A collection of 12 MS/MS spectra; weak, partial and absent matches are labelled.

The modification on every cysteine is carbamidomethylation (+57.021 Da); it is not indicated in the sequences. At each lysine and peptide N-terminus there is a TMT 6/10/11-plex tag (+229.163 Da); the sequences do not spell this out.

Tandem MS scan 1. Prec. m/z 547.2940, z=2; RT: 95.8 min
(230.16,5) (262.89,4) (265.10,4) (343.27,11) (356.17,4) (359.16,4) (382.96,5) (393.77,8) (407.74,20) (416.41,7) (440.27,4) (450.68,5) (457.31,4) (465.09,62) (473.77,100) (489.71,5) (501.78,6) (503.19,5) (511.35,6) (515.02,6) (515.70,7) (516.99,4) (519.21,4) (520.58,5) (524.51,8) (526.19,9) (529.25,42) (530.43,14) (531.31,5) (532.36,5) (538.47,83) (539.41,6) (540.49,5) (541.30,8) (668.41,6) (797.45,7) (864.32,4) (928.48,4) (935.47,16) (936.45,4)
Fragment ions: none made
Proposed peptides: no peptide assigned

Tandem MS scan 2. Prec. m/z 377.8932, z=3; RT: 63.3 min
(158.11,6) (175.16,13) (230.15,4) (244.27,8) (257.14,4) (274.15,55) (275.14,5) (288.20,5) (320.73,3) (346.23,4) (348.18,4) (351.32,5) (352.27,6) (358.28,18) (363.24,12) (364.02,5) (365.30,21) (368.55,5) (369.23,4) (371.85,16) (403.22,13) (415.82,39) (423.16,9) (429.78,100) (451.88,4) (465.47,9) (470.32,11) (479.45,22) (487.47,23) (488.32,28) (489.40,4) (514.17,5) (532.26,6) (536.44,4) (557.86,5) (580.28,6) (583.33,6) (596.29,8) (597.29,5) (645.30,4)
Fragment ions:
ion	m/z
y(1)-17	158.11
y(1)	175.16
b(2)(2+)	244.27
y(2)-17	257.14
y(2)	274.15
b(4)(2+)	365.30
parent-18(3+)	371.85
y(3)	403.22
b(5)(2+)	429.78
b(2)-17 or b(6)-18(2+)	470.32
b(6)(2+)	479.45
y(4)	532.26
b(3)-17	583.33
y(5)	645.30
Proposed peptides:
1. TRLEEVR 0.90
Monoisotopic mass: 1130.6611 Da
Error: -2.9 ppm
Explained intensity: 55%
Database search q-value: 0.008

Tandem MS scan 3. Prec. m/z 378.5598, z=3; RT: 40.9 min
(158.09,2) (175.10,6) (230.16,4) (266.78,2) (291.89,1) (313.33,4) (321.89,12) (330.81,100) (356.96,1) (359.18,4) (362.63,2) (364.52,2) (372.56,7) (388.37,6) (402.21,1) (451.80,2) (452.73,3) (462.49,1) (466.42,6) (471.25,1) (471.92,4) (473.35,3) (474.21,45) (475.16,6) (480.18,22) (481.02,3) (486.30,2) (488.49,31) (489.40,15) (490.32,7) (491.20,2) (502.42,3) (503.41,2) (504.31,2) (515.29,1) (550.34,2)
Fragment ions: none made
Proposed peptides: no peptide assigned

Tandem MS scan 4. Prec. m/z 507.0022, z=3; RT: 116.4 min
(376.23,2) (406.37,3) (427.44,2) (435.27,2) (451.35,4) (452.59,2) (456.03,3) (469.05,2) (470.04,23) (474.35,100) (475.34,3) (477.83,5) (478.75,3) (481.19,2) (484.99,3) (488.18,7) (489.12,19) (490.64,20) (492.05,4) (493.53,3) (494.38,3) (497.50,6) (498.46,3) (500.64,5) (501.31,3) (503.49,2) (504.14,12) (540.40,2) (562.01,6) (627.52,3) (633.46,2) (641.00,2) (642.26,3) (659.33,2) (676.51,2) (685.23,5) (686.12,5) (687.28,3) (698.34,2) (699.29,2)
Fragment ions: none made
Proposed peptides: not identified

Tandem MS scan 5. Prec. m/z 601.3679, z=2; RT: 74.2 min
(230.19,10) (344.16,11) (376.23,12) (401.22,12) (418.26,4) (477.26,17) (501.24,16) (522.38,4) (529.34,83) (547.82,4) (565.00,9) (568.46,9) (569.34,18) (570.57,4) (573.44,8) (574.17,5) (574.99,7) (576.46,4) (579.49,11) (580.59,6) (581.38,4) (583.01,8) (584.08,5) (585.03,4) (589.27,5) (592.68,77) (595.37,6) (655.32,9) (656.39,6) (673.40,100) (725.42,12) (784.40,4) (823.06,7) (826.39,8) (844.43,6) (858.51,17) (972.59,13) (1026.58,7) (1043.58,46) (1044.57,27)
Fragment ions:
ion	m/z
b(1)	344.16
y(1)	376.23
b(2)	401.22
y(2)	477.26
a(3)	501.24
b(3)	529.34
y(3)	576.46
parent-18(2+)	592.68
y(4)-18	655.32
y(4)	673.40
b(5)	725.42
y(5)-17	784.40
b(6)	826.39
y(6)	858.51
Proposed peptides:
1. NGQPVTK 0.95
Monoisotopic mass: 1200.7232 Da
Error: -1.6 ppm
Explained intensity: 61%
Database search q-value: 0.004

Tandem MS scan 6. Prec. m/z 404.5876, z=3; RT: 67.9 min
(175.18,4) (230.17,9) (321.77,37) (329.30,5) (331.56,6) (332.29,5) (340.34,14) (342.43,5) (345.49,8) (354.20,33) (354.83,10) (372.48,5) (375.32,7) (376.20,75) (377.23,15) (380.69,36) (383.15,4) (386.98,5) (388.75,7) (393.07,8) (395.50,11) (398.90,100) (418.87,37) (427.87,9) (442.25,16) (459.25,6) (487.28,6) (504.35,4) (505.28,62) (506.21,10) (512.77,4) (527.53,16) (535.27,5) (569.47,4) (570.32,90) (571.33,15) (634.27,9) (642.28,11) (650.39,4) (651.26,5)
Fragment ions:
ion	m/z
y(3)(2+)	321.77
b(5)(2+)	354.20
y(1)	376.20
y(1) M+1	377.23
parent-18(3+)	398.90
b(6)(2+)	418.87
b(2)	442.25
y(2)-18	487.28
y(2)	505.28
y(2) M+1	506.21
b(4)	570.32
b(4) M+1	571.33
y(3)	642.28
Proposed peptides:
1. LVAGHEK 0.60

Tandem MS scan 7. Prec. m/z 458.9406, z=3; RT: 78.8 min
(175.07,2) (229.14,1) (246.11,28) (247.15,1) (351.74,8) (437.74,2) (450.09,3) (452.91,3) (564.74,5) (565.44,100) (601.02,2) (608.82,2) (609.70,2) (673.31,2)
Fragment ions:
ion	m/z
y(1)	175.07
y(2)	246.11
b(2)(2+)	351.74
parent-18(3+)	452.91
b(6)(2+)	565.44
y(6)	673.31
Proposed peptides:
1. KDQLADAR 0.80

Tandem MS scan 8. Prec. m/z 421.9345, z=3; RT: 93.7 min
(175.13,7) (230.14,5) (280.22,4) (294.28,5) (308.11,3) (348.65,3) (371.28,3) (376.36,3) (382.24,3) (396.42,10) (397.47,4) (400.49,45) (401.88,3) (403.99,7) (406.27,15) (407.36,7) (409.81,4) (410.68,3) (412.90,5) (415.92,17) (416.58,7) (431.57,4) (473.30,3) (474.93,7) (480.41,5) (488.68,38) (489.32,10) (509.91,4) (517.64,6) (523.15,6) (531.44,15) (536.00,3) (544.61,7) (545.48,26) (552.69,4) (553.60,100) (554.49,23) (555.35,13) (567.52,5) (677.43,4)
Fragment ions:
ion	m/z
y(1)	175.13
b(3)(2+)	396.42
parent-18(3+)	415.92
y(4)	473.30
b(5)(2+)	488.68
b(6)(2+)	545.48
y(6)	677.43
Proposed peptides:
1. KGFANIR 0.70

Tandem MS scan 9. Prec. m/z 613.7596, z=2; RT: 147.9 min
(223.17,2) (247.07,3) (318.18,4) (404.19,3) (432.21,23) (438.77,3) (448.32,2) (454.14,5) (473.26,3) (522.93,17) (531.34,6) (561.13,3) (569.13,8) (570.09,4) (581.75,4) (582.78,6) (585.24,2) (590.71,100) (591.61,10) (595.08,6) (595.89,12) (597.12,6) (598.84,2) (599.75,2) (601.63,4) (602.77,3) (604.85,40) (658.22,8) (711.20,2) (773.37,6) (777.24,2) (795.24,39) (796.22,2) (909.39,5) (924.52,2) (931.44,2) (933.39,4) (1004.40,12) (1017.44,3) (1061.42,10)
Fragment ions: none made
Proposed peptides: unidentified

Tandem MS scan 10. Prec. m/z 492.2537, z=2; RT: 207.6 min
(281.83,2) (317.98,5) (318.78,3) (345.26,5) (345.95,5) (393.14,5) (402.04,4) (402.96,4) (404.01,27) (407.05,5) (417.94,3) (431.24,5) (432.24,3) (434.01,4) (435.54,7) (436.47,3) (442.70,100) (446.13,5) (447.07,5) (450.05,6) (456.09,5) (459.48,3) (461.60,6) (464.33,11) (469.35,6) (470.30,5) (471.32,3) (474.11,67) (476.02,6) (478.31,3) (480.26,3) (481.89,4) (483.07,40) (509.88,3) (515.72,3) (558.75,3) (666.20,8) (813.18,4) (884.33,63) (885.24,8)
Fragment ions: none made
Proposed peptides: no reliable match

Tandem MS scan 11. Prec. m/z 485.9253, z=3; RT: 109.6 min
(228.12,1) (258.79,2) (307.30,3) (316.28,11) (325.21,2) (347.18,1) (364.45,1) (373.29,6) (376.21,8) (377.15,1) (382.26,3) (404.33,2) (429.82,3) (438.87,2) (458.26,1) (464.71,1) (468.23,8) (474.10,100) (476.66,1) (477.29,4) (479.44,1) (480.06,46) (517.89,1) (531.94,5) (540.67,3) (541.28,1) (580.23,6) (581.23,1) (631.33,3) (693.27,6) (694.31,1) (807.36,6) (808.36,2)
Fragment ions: none made
Proposed peptides: no reliable match

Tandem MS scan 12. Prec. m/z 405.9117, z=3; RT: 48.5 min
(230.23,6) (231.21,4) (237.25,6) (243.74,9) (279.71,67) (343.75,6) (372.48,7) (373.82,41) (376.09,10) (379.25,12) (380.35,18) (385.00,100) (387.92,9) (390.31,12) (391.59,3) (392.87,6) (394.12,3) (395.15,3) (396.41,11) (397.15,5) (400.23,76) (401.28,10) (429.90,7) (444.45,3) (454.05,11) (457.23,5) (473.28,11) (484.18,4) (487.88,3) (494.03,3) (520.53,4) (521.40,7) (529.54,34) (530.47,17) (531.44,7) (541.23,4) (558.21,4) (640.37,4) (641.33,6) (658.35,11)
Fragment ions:
ion	m/z
b(3)(2+)	279.71
b(4)(2+)	343.75
y(1)	376.09
parent-18(3+)	400.23
y(2)	473.28
b(3)-17	541.23
b(3)	558.21
y(4)	658.35
Proposed peptides:
1. RGDQGPK 0.50

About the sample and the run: Organism(s): Rattus norvegicus. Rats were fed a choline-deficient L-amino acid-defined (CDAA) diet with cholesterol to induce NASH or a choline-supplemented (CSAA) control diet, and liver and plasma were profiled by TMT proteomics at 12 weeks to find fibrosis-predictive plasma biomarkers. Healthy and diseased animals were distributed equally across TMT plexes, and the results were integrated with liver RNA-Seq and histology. Conditions of this sample: strain: Han Wistar (RjHan:WI); time: 12 weeks on diet; diet: CDAA and CSAA animals mixed in one TMT plex. Proteins were cut into peptides with trypsin. Instrument: Orbitrap Fusion Lumos (fragmentation by CID). Fragment m/z values are accurate only to about 0.5.